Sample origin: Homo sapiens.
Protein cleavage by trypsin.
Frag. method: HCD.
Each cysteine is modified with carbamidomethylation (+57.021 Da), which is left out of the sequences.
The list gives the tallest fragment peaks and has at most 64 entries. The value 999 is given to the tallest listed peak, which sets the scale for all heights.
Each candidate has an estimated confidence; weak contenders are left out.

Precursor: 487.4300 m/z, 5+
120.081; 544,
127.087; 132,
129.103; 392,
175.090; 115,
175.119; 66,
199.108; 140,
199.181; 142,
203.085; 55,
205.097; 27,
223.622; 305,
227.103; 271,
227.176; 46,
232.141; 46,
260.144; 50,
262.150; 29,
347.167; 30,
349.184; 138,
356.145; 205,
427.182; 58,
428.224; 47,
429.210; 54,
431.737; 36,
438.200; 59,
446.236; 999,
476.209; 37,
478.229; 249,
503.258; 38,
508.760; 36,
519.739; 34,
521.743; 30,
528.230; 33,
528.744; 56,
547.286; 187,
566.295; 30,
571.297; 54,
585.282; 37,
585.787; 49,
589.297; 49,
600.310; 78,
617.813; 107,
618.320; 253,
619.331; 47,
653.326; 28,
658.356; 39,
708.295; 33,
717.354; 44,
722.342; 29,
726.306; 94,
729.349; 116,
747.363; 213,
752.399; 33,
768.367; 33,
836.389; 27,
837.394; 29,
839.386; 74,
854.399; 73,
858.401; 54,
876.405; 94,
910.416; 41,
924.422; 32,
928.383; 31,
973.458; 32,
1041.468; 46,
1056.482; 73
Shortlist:
#1 AMKPPGGESSNLFGSPEEATPSSR, probability 0.90
Modifications: none | Calculated monoisotopic mass: 2432.1278 Da | Error: -5.8 ppm | Bonds covered: 13 of 23 | From protein: Jupiter microtubule associated homolog 2 (JPT2, Q9H910) | Residues: 16-39 | Taxon: Homo sapiens | Measured neutral mass: 2432.114 Da | Residues whose order the peaks leave open: A1-M2, K3-E8, S9-N11, F13-S15
Explained peaks:
m/z 446.236: y4
m/z 120.081: immonium F
m/z 223.622: y4^2
m/z 227.103: int(PE)
m/z 618.320: y6
m/z 478.229: y9-18^2
m/z 747.363: y7
m/z 356.145: int(PEE)
m/z 547.286: y5
m/z 199.108: int(TP)
m/z 349.184: y3
m/z 729.349: y7-18
m/z 175.090: a2
m/z 876.405: y8
m/z 600.310: y6-18
m/z 1056.482: b11
m/z 175.119: y1
m/z 438.200: int(PPGGE)
m/z 427.182: int(PEEA)
m/z 528.744: b11^2
m/z 203.085: b2
m/z 429.210: y4-17
m/z 858.401: y8-18
m/z 260.144: int(MK)
m/z 585.787: b12^2 13C
m/z 428.224: y4-18
m/z 585.282: b12^2
m/z 519.739: b11-18^2
m/z 528.230: int(PEEAT)
m/z 768.367: b8
m/z 973.458: y9
m/z 924.422: b10-18
m/z 521.743: y10-18^2
m/z 262.150: y2
m/z 837.394: b9-18
m/z 722.342: b15-17^2
m/z 205.097: int(FG)